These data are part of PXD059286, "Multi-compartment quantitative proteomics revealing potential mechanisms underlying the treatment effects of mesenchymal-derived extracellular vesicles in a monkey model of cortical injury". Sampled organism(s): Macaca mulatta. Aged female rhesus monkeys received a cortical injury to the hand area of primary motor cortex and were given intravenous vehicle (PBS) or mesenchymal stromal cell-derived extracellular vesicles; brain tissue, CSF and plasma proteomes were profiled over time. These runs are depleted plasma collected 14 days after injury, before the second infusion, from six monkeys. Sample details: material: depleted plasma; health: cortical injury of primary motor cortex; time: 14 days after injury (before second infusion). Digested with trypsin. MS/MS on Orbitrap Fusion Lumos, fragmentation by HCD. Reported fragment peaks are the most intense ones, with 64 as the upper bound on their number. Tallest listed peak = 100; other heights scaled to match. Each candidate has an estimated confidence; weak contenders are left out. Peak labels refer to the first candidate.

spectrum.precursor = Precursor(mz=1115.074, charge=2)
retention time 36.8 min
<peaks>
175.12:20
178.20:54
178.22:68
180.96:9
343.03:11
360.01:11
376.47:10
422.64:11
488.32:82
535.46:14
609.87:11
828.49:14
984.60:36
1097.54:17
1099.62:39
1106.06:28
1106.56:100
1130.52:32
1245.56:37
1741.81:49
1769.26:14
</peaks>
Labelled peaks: y1 +R = 175.12, y4 +LSL = 488.32, y7 +PKD = 828.49, y8 +R = 984.60, y9 +D = 1099.62, b10 = 1130.52, b11 +D = 1245.56, b15 = 1741.81, parent-H2O^2 = 1106.06, parent-NH3^2 = 1106.56
Proposed peptide: GQC(cam)IINSNKDDRPKDLSLR - strong, 90%
Share of listed intensity explained: 65% | Cleavages seen: 5 of 18 | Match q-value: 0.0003 | Order taken from the database: G1-D10, P13-D15, L16-L18